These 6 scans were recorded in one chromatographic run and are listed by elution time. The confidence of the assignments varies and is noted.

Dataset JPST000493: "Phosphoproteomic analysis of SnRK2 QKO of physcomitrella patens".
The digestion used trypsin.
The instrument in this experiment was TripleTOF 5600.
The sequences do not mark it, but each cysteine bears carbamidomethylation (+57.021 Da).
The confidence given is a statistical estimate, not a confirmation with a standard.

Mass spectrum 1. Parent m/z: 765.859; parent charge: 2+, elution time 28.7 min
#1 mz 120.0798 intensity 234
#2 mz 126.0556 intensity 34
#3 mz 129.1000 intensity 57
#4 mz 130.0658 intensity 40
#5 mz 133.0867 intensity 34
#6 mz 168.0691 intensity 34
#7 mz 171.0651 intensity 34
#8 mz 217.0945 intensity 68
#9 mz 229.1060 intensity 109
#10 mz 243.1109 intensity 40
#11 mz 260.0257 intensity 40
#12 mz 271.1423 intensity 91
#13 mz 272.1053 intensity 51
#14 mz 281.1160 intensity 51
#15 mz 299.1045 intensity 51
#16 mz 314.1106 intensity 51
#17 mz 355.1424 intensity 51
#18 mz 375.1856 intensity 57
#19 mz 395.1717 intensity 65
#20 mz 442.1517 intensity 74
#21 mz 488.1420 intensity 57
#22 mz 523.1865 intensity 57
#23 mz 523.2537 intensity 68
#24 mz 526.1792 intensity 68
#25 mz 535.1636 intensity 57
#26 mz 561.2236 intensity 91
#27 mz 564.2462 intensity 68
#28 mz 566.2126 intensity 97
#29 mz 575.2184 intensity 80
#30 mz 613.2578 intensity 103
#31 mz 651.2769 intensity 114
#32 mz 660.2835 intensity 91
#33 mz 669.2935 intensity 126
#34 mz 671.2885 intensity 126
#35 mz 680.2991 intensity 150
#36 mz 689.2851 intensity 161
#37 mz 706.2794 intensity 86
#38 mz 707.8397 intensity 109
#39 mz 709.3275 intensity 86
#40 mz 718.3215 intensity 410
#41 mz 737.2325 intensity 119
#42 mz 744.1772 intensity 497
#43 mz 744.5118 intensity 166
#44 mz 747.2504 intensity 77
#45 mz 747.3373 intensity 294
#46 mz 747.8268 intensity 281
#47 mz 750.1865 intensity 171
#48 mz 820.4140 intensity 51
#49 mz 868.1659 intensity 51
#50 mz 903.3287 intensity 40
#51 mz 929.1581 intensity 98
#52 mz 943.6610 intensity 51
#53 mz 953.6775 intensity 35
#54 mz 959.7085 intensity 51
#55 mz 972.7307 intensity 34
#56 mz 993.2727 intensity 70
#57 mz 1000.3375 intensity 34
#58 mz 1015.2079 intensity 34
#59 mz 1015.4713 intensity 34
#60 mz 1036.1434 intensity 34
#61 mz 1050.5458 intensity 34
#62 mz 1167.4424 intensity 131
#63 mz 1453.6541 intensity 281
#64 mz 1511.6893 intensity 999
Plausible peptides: unidentified

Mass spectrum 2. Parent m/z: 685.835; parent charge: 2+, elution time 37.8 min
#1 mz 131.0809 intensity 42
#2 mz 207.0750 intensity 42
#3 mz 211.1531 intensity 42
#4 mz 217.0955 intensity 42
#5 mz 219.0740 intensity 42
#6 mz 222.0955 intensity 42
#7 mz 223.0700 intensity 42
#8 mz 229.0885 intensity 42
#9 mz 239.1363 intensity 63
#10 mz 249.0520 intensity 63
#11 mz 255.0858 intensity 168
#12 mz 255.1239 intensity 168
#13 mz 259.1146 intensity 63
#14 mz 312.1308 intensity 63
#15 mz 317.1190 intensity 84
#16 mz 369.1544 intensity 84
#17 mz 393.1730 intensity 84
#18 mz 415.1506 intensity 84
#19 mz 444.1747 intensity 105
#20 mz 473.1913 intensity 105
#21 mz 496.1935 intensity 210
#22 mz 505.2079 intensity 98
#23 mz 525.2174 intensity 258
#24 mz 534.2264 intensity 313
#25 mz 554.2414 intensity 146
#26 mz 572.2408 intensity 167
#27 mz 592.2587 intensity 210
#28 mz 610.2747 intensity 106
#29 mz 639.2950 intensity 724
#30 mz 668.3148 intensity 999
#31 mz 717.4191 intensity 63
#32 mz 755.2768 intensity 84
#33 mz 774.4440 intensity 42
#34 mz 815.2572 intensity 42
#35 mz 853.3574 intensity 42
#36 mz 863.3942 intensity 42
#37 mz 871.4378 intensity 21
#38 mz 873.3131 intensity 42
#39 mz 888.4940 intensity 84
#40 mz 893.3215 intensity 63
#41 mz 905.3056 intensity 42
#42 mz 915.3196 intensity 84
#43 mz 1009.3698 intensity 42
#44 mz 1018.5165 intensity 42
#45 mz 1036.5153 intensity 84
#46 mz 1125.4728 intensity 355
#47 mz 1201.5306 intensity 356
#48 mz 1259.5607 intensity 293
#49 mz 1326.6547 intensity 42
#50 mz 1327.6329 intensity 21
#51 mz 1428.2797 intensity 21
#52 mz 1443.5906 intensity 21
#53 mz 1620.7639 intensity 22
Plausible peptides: unidentified

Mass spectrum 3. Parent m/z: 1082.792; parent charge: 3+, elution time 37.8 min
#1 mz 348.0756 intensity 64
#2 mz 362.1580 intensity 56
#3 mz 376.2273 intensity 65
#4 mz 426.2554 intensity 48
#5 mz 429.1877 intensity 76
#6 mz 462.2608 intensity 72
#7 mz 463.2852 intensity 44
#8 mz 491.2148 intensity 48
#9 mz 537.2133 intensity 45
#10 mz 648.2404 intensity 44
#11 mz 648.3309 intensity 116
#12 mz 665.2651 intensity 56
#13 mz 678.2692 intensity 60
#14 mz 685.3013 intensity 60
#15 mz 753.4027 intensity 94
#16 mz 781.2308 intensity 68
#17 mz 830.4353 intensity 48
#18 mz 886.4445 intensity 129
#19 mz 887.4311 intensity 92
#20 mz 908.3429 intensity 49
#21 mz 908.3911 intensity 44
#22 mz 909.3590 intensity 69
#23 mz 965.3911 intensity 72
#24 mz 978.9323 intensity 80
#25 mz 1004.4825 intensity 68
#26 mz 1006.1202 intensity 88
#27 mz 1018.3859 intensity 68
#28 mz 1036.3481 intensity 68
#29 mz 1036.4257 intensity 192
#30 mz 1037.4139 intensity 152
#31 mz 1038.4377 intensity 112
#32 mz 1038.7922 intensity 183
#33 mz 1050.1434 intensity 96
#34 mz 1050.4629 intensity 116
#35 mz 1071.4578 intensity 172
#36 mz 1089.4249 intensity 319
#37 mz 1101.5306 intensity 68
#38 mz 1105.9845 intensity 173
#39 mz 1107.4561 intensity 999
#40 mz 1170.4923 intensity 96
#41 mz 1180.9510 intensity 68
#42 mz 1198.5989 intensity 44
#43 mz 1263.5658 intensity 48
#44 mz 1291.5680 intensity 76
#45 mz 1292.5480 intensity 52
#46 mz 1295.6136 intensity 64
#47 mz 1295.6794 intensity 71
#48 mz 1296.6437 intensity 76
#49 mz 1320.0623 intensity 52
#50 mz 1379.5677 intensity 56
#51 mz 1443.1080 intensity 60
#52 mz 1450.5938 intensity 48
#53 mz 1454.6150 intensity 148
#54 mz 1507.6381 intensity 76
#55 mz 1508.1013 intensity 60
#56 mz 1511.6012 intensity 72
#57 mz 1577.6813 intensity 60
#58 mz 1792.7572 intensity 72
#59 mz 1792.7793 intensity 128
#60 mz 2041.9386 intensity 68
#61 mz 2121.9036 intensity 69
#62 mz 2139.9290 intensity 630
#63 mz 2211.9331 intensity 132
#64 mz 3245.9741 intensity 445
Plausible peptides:
#1 MYQGGAGGGEGAAPSYGGTDS(+79.97)PPSGAGPKIEEVD 0.90
PTMs: phosphorylation on S21
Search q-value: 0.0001
Interpreted peaks:
  1107.4561 b13
  2139.9290 y21
  1089.4249 b13-H2O
  1036.4257 b12
  1105.9845 y22(2+)
  1454.6150 b16
  886.4445 y8
  648.3309 y13(2+)
  1050.1434 prec-H3PO4(3+)
  1291.5680 y27(2+)
  1507.6381 b32(2+)
  965.3911 b11
  1511.6012 b17
  1792.7572 y18
  2121.9036 y21-H2O
  1018.3859 b12-H2O
  1101.5306 y11
  2041.9386 y21-H3PO4
  1443.1080 b31(2+)
  1577.6813 y15
  362.1580 y3
  665.2651 b7
  1320.0623 y28(2+)
  908.3429 b10
  537.2133 b5
  648.2404 b7-NH3
  1198.5989 y12

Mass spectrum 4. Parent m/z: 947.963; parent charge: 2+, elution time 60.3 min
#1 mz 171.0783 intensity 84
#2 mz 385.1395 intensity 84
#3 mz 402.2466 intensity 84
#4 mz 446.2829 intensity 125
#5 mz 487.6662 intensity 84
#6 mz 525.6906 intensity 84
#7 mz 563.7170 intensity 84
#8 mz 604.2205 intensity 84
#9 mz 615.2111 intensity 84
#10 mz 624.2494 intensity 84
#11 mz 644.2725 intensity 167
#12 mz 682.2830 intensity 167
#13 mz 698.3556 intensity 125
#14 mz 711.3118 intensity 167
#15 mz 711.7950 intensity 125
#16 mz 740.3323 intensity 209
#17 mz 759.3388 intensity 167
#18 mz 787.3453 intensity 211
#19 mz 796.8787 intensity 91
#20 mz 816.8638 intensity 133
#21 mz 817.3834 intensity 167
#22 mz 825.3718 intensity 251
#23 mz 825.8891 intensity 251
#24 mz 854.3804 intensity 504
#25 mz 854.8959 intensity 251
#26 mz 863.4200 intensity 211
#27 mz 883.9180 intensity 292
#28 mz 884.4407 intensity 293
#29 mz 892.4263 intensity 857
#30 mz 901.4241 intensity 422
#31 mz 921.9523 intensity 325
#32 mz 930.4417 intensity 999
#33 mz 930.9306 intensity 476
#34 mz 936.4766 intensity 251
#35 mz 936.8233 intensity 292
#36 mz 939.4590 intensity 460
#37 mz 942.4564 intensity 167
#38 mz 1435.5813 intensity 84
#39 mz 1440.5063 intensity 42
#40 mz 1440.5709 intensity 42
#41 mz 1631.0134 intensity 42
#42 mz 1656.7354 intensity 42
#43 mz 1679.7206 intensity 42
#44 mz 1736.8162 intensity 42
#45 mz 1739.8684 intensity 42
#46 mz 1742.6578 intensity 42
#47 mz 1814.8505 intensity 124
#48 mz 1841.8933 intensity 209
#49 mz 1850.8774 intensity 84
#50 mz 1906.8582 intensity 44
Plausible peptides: none found

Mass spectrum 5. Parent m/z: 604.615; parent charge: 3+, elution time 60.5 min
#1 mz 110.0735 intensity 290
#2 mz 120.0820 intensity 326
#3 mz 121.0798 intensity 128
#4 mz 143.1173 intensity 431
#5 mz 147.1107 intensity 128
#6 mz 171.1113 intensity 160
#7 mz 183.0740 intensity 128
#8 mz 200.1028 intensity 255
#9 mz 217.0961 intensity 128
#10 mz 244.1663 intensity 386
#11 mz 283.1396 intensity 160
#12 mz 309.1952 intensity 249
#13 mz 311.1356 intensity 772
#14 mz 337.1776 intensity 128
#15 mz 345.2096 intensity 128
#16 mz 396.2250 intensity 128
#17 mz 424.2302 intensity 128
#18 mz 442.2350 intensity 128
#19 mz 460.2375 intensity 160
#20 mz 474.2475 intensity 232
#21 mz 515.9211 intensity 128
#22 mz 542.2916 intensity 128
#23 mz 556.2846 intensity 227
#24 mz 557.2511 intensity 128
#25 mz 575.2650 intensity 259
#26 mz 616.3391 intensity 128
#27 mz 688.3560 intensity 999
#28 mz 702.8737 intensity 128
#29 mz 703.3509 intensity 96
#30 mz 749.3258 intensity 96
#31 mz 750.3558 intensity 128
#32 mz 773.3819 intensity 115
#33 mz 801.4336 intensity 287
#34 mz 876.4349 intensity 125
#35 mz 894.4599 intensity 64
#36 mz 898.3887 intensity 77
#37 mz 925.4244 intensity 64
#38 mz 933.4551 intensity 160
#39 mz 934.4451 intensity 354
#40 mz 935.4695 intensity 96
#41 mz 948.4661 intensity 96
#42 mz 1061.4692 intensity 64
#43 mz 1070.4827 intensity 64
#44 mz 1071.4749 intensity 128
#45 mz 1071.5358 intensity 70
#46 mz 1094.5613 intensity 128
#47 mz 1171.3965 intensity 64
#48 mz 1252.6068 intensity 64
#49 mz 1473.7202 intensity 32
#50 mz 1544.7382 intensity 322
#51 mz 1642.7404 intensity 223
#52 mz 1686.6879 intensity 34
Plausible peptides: unknown

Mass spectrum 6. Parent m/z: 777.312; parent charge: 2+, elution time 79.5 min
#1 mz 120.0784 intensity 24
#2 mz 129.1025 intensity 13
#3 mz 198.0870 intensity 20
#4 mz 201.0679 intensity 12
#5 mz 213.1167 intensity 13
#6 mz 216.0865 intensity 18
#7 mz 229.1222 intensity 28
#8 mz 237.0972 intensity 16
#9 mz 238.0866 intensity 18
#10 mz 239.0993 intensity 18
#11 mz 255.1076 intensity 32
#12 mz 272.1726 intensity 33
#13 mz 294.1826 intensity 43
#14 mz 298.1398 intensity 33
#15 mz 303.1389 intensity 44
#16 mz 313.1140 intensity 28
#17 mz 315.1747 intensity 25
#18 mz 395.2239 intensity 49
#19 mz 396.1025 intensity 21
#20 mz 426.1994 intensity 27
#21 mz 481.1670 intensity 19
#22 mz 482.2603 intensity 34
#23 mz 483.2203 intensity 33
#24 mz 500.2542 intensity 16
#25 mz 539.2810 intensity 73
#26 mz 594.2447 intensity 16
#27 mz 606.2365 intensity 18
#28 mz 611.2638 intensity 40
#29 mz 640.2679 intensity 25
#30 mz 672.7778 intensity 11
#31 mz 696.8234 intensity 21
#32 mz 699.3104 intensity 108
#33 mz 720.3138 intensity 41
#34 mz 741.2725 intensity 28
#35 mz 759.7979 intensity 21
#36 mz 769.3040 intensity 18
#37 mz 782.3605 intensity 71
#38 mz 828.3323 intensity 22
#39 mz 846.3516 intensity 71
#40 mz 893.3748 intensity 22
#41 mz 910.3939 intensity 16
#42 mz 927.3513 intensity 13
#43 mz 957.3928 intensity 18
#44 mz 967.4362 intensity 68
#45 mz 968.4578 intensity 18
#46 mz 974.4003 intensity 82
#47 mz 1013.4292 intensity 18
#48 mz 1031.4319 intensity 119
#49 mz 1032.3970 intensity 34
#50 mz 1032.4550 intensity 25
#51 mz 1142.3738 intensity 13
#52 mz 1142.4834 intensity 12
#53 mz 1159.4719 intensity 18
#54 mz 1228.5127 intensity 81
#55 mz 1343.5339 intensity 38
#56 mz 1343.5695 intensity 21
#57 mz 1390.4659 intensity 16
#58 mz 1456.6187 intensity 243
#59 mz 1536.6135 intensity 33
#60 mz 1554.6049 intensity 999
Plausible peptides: no confident match